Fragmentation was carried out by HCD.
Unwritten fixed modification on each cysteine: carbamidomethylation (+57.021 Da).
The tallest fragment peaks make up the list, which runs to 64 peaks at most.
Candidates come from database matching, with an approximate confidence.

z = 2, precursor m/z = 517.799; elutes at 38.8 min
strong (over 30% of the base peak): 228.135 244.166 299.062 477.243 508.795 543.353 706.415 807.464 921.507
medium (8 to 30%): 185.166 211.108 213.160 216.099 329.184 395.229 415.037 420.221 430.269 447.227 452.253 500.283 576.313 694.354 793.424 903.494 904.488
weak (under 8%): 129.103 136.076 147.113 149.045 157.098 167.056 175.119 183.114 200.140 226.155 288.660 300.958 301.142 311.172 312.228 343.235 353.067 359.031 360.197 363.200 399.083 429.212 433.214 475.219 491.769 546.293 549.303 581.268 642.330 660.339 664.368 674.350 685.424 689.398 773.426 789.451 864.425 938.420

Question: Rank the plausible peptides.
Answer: INTYISVPK (0.99)

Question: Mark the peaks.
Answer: 147.113 -> y1 | 244.166 -> y2 | 343.235 -> y3 | 430.269 -> y4 | 543.353 -> y5 | 706.415 -> y6 | 807.464 -> y7 | 921.507 -> y8 | 228.135 -> b2 | 329.184 -> b3 | 129.103 -> y1-H2O | 226.155 -> y2-H2O | 789.451 -> y7-H2O | 395.229 -> y7-H2O^2+ | 903.494 -> y8-H2O | 904.488 -> y8-NH3 | 452.253 -> y8-H2O^2+ | 211.108 -> b2-NH3 | 311.172 -> b3-H2O | 475.219 -> b4-NH3 | 674.350 -> b6-H2O | 773.426 -> b7-H2O | 200.140 -> a2 | 508.795 -> prec-H2O^2+ | 216.099 -> internal NT | 136.076 -> imm. Y

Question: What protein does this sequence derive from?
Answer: Trafficking protein particle complex subunit 5 (TRAPPC5, Q8IUR0), residues 124 to 132.

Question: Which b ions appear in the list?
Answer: b2 and b3.

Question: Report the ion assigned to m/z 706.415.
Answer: Identity of m/z 706.415: y6 - the last 6 residues (YISVPK), charge 1+.